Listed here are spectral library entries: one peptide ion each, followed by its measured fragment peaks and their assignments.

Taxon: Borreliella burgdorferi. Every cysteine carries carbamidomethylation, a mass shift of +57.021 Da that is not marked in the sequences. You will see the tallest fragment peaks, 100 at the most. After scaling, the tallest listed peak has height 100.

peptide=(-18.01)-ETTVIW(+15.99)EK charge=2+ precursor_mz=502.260
m/z: 84.045, y: 12, label: a1
m/z: 84.081, y: 25, label: immonium K-NH3
m/z: 86.097, y: 37, label: immonium L/I
m/z: 101.071, y: 3
m/z: 101.107, y: 2, label: immonium K
m/z: 102.055, y: 10, label: immonium E
m/z: 110.071, y: 9
m/z: 120.081, y: 2
m/z: 129.102, y: 86, label: y1-H2O
m/z: 130.086, y: 18, label: y1-NH3
m/z: 136.076, y: 3
m/z: 140.071, y: 5
m/z: 147.113, y: 21, label: y1
m/z: 155.118, y: 7
m/z: 157.076, y: 3
m/z: 166.061, y: 5
m/z: 167.082, y: 2
m/z: 173.129, y: 17
m/z: 174.124, y: 11
m/z: 175.087, y: 5
m/z: 183.113, y: 2
m/z: 185.071, y: 3
m/z: 185.092, y: 8, label: a2
m/z: 185.129, y: 3
m/z: 185.165, y: 5
m/z: 186.124, y: 3
m/z: 195.077, y: 10, label: b2-H2O
m/z: 195.113, y: 2
m/z: 201.124, y: 6
m/z: 203.103, y: 2
m/z: 204.134, y: 4
m/z: 213.087, y: 5, label: b2
m/z: 213.160, y: 2
m/z: 218.150, y: 3
m/z: 220.108, y: 3
m/z: 229.119, y: 2
m/z: 231.098, y: 2
m/z: 237.135, y: 5
m/z: 238.155, y: 2
m/z: 240.135, y: 10
m/z: 243.134, y: 2
m/z: 258.145, y: 21, label: y2-H2O
m/z: 261.156, y: 2
m/z: 268.130, y: 10
m/z: 276.156, y: 19, label: y2
m/z: 278.114, y: 11
m/z: 284.161, y: 2
m/z: 284.197, y: 2
m/z: 285.156, y: 6
m/z: 286.119, y: 24
m/z: 296.125, y: 19, label: b3-H2O
m/z: 299.139, y: 3
m/z: 304.130, y: 2
m/z: 305.182, y: 12
m/z: 312.156, y: 3
m/z: 314.114, y: 22
m/z: 314.135, y: 20, label: b3
m/z: 316.166, y: 7
m/z: 323.172, y: 4
m/z: 332.124, y: 7
m/z: 332.146, y: 5
m/z: 349.188, y: 21
m/z: 356.193, y: 4
m/z: 367.198, y: 17
m/z: 377.183, y: 5
m/z: 385.209, y: 20, label: a4
m/z: 395.193, y: 14, label: b4-H2O
m/z: 413.204, y: 15, label: b4
m/z: 415.236, y: 2, label: int VIW(+15.99)
m/z: 416.215, y: 3
m/z: 428.733, y: 6
m/z: 431.215, y: 3
m/z: 434.225, y: 6
m/z: 442.209, y: 6
m/z: 443.194, y: 47
m/z: 445.209, y: 3, label: int IW(+15.99)E
m/z: 458.201, y: 2
m/z: 460.220, y: 100, label: y3-H2O
m/z: 478.231, y: 15, label: y3
m/z: 512.692, y: 4
m/z: 533.295, y: 6
m/z: 534.297, y: 9
m/z: 562.223, y: 2
m/z: 562.728, y: 3
m/z: 573.305, y: 10, label: y4-H2O
m/z: 591.315, y: 47, label: y4
m/z: 646.379, y: 3
m/z: 647.382, y: 5
m/z: 672.373, y: 2, label: y5-H2O
m/z: 690.384, y: 11, label: y5
m/z: 717.416, y: 8
m/z: 718.419, y: 21
m/z: 773.421, y: 4, label: y6-H2O
m/z: 791.431, y: 4, label: y6
m/z: 824.319, y: 8
m/z: 828.464, y: 2
m/z: 829.452, y: 10
m/z: 846.478, y: 6
m/z: 887.318, y: 4
m/z: 937.406, y: 3
Match probability: 99%

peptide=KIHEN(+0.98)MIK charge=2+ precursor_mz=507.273
m/z: 84.044, y: 9, label: immonium E-H2O
m/z: 84.081, y: 51, label: immonium K-NH3
m/z: 84.084, y: 4
m/z: 86.096, y: 90, label: immonium L/I
m/z: 86.099, y: 8
m/z: 87.055, y: 5
m/z: 98.096, y: 3
m/z: 102.055, y: 17, label: immonium E
m/z: 110.071, y: 11, label: immonium H
m/z: 112.087, y: 5
m/z: 115.087, y: 5
m/z: 120.080, y: 13
m/z: 129.102, y: 100, label: y1-H2O
m/z: 129.108, y: 4
m/z: 130.050, y: 3
m/z: 130.086, y: 52, label: y1-NH3
m/z: 130.092, y: 3
m/z: 136.076, y: 3
m/z: 141.066, y: 3
m/z: 141.102, y: 2
m/z: 143.081, y: 4
m/z: 143.118, y: 25
m/z: 147.112, y: 65, label: y1
m/z: 157.097, y: 2
m/z: 171.076, y: 3
m/z: 171.113, y: 3
m/z: 172.071, y: 3
m/z: 173.128, y: 7
m/z: 175.071, y: 4
m/z: 175.118, y: 15
m/z: 178.213, y: 8
m/z: 187.071, y: 3
m/z: 187.144, y: 6
m/z: 189.087, y: 3
m/z: 197.128, y: 3
m/z: 199.071, y: 4
m/z: 199.180, y: 6
m/z: 200.139, y: 3
m/z: 201.123, y: 11
m/z: 215.138, y: 4
m/z: 226.118, y: 4
m/z: 229.118, y: 3
m/z: 240.134, y: 4
m/z: 242.187, y: 5, label: b2
m/z: 243.133, y: 2
m/z: 252.170, y: 6
m/z: 258.144, y: 3
m/z: 260.197, y: 10, label: y2
m/z: 262.139, y: 4
m/z: 266.112, y: 3
m/z: 274.186, y: 3
m/z: 280.166, y: 3
m/z: 301.123, y: 5
m/z: 347.229, y: 13
m/z: 351.203, y: 3
m/z: 355.164, y: 3
m/z: 360.159, y: 2, label: int N(+0.98)MI
m/z: 369.213, y: 15
m/z: 377.677, y: 3, label: b6++
m/z: 389.203, y: 2
m/z: 391.136, y: 4
m/z: 404.214, y: 5
m/z: 405.738, y: 2
m/z: 408.163, y: 5
m/z: 425.189, y: 13
m/z: 428.193, y: 3
m/z: 476.270, y: 2
m/z: 493.250, y: 3
m/z: 498.267, y: 9, label: precursor-H2O++
m/z: 498.761, y: 8, label: precursor-NH3++
m/z: 510.280, y: 3
m/z: 521.247, y: 5
m/z: 538.273, y: 10
m/z: 589.357, y: 5
m/z: 606.340, y: 3
m/z: 617.338, y: 21
m/z: 624.808, y: 4
m/z: 639.323, y: 8
m/z: 650.294, y: 3
m/z: 658.258, y: 6
m/z: 667.317, y: 52
m/z: 721.370, y: 3
m/z: 724.341, y: 4
m/z: 726.354, y: 16, label: a6
m/z: 731.400, y: 3
m/z: 736.339, y: 24, label: b6-H2O
m/z: 754.349, y: 91, label: b6
m/z: 770.276, y: 3
m/z: 787.302, y: 11
m/z: 821.427, y: 3
m/z: 837.422, y: 5
m/z: 839.438, y: 66, label: a7
m/z: 849.425, y: 4, label: b7-H2O
m/z: 850.411, y: 3, label: b7-NH3
m/z: 867.433, y: 34, label: b7
m/z: 873.483, y: 3
m/z: 884.458, y: 6
m/z: 885.449, y: 4, label: y7
m/z: 891.436, y: 5
m/z: 900.388, y: 3
Match probability: 90%